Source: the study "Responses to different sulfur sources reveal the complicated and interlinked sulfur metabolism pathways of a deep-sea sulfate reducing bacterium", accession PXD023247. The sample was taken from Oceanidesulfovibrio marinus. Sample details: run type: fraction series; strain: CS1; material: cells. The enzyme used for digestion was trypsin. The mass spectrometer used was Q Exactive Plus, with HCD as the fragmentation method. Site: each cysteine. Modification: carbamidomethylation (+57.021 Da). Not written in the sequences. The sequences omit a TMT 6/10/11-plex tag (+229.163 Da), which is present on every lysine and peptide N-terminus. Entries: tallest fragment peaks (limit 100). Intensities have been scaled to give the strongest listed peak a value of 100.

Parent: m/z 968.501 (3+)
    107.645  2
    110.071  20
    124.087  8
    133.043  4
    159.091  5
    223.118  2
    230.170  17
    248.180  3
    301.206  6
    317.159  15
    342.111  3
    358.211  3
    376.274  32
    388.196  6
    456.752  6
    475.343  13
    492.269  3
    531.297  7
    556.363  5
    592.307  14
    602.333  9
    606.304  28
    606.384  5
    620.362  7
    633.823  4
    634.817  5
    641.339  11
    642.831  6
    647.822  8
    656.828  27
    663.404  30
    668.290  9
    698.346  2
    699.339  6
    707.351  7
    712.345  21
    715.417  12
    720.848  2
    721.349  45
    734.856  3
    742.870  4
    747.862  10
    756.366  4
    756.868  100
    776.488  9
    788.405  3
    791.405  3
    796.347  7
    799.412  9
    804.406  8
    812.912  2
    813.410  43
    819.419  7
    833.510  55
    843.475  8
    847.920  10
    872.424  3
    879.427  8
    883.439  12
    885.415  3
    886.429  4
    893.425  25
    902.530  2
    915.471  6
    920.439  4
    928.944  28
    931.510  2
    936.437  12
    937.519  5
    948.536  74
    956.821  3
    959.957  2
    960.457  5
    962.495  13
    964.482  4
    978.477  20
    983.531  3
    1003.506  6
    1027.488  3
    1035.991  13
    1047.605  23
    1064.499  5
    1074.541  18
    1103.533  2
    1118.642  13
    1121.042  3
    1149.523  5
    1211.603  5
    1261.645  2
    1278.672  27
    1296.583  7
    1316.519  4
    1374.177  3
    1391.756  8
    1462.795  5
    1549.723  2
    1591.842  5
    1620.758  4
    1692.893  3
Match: ATEAIQCAHTEAICAVN(deam)GIGMVK
Probability correct: 0.99
Elemental formula: C117[13C]8H209N31[15N]2O39S3; Calculated mass: 2902.4757 Da; Share of listed intensity explained: 74%; Cleavages seen: 21 of 22; Source protein: ATP-dependent 6-phosphofructokinase (DQK91_12980, A0A6P1ZFX2); Position in protein: 227-249; Taxon: Oceanidesulfovibrio marinus; Order not fixed by the main ion series: T2-E3
Assigned peaks:
H immonium: 110.071
C(cam) immonium: 133.043
tag ion: 230.170
b1: 301.206
y1: 376.274
y2: 475.343
b3: 531.297
b4: 602.333
b9^2: 606.304
y3: 606.384
b10-H2O^2: 647.822
b10^2: 656.828
y4: 663.404
b11-H2O^2: 712.345
b5: 715.417
b11^2: 721.349
b12-H2O^2: 747.862
b12^2: 756.868
y5: 776.488
b13-H2O^2: 804.406
b13^2: 813.410
y6: 833.510
b6: 843.475
b14^2: 893.425
y15^2: 915.471
b15^2: 928.944
y7-NH3: 931.510
y7: 948.536
parent-H2O^3: 962.495
b16^2: 978.477
b7: 1003.506
b17^2: 1035.991
y8: 1047.605
b18^2: 1064.499
b8: 1074.541
y9: 1118.642
b19^2: 1121.042
b9: 1211.603
y10-NH3: 1261.645
y10: 1278.672
y11: 1391.756
y12: 1462.795
y13: 1591.842
y14: 1692.893